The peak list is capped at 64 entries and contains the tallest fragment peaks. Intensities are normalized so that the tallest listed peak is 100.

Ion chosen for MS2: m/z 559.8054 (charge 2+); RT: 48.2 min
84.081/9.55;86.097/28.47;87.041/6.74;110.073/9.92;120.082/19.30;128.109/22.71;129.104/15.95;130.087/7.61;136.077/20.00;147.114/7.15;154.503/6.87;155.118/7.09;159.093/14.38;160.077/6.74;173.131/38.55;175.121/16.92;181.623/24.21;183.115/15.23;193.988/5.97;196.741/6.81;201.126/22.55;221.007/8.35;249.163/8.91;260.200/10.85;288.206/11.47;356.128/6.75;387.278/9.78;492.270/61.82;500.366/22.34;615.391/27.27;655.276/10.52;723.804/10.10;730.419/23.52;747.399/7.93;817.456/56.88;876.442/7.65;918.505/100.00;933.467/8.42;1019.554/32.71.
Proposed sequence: VTTSDDLVIR
Certainty: firm
Elemental formula: C47H83N13O18 | Cleavages seen: 9 of 9 | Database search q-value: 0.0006
Identified fragments: 86.097 -> immonium L/I, 173.131 -> a2, 175.121 -> y1, 183.115 -> b2-H2O, 201.126 -> b2, 288.206 -> y2, 387.278 -> y3, 500.366 -> y4, 615.391 -> y5, 730.419 -> y6, 817.456 -> y7, 918.505 -> y8, 1019.554 -> y9

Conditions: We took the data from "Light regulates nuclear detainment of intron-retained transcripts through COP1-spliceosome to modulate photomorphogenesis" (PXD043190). Organism: Arabidopsis thaliana. Sample details: genotype: DCS1 overexpression (YFP tag); treatment: immunoprecipitation bait DCS1 (YFP tag). Digestion of the proteins employed trypsin. Note that the data were acquired on Orbitrap Fusion with HCD fragmentation.